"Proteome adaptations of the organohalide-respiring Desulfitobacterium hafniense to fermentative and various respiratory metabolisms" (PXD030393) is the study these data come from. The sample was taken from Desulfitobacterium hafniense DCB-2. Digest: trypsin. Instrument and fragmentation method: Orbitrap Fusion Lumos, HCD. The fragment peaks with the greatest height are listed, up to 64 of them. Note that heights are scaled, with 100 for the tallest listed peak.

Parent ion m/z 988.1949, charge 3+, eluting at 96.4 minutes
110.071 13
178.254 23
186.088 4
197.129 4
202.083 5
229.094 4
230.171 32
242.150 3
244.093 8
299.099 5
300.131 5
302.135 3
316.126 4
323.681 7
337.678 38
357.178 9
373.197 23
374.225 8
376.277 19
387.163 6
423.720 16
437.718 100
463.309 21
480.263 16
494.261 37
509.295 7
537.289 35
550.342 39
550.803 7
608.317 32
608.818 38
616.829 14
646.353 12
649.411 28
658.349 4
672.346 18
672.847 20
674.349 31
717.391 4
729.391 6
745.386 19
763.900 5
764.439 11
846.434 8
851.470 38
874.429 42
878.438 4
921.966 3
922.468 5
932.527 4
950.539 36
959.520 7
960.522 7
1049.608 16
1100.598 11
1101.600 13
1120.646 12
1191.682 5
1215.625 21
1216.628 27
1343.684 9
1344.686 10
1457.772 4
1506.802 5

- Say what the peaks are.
  m/z 376.277: y1 +K[+229.1629]
m/z 463.309: y2 +S
m/z 550.342: y3 +S
m/z 649.411: y4 +V
m/z 764.439: y5 +D
m/z 851.470: y6 +S
m/z 950.539: y7 +V
m/z 1049.608: y8 +V
m/z 1120.646: y9 +A
m/z 1191.682: y10 +A
m/z 1506.802: y13 +SNN
m/z 374.225: b2 +[+229.1629]-GS
m/z 537.289: b3 +Y
m/z 674.349: b4 +H
m/z 337.678: b4^2+
m/z 745.386: b5 +A
m/z 373.197: b5^2+
m/z 874.429: b6 +E
m/z 437.718: b6^2+
m/z 494.261: b7^2+ +I
m/z 1100.598: b8 +L
m/z 550.803: b8^2+
m/z 1215.625: b9 +D
m/z 608.317: b9^2+
m/z 1343.684: b10 +Q
m/z 672.346: b10^2+
m/z 921.966: b15^2+
m/z 932.527: y7-H2O
m/z 509.295: a3
m/z 646.353: a4
m/z 717.391: a5
m/z 846.434: a6
m/z 186.088: int NA
m/z 202.083: int SN
m/z 229.094: int NN
m/z 242.150: int QI
m/z 244.093: int DQ
m/z 300.131: int NNA
m/z 302.135: int VSD
m/z 316.126: int SNN
m/z 357.178: int LDQ
m/z 387.163: int SNNA
m/z 110.071: Imm-H
m/z 230.171: cleaved tag
m/z 608.818: b9^2+ M+1
m/z 672.847: b10^2+ M+1
m/z 922.468: b15^2+ M+1
m/z 1101.600: b8 M+1
m/z 1216.628: b9 M+1
m/z 1344.686: b10 M+1

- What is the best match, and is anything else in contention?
  [+229.1629]-GSYHAEILDQISNNAAVVSDVSSK[+229.1629] [very strong]

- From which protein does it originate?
  Periplasmic binding protein (Dhaf_4265, B8FUK0), residues 253 to 276.

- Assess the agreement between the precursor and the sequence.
  With a calculated m/z of 988.1889, the error comes to +6.1 ppm.

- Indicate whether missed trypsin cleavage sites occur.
  No, none.

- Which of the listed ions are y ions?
  y1, y2, y3, y4, y5, y6, y7, y8, y9, y10 and y13.